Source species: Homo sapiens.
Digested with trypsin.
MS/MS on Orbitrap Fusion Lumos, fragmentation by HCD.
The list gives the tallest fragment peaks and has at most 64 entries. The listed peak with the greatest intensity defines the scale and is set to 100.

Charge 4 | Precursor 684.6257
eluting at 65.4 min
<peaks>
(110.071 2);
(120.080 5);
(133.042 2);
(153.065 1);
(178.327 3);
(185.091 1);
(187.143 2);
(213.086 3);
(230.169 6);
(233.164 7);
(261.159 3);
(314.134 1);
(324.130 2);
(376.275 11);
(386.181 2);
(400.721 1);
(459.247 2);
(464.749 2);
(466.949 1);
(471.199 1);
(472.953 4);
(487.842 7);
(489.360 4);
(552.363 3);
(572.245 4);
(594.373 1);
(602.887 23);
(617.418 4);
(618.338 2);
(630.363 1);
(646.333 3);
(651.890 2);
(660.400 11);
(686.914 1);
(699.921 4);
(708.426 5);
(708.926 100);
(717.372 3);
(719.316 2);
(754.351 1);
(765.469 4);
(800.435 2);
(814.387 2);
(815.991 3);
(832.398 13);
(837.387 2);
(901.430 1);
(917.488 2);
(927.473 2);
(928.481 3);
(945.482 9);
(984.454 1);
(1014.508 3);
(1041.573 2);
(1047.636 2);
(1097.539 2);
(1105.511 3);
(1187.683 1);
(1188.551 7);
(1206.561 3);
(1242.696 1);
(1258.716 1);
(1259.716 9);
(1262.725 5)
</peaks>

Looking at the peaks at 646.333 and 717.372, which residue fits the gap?
The difference is 71.039, which corresponds to alanine (A), residue mass 71.037.

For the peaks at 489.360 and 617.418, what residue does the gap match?
Delta = 128.058; match: glutamine (Q) (residue mass 128.059).

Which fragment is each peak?
708.93 is y8^2+, 602.89 is y6^2+, 832.40 is b7, 376.28 is y1, 660.40 is y7^2+, 945.48 is b8, 487.84 is y4^2+, 233.16 is a2, 1188.55 is b10-H2O, 230.17 is whole tag, 120.08 is imm. F, 489.36 is y2, 617.42 is y3, 472.95 is y8^3+, 699.92 is y8-H2O^2+, 765.47 is y9^2+, 552.36 is y5^2+, 213.09 is internal PD, 1206.56 is b10, 1105.51 is b9, 717.37 is b6, 815.99 is y10^2+, 646.33 is b5, 261.16 is b2, 133.04 is imm. C(cam), 324.13 is internal HAD, 917.49 is a8, 800.44 is internal PDTEK[TMT6plex], 618.34 is a5, 651.89 is y7-NH3^2+, 110.07 is imm. H, 814.39 is b7-H2O, 386.18 is internal TFH, 927.47 is b8-H2O, 185.09 is internal PD-CO, 594.37 is y6-NH3^2+, 314.13 is internal PDT, 471.20 is internal FHAD

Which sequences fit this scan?
LFTFHADIC[Carbamidomethyl]TLPDTEK[TMT6plex]QIK[TMT6plex]
Match confidence: high, 99%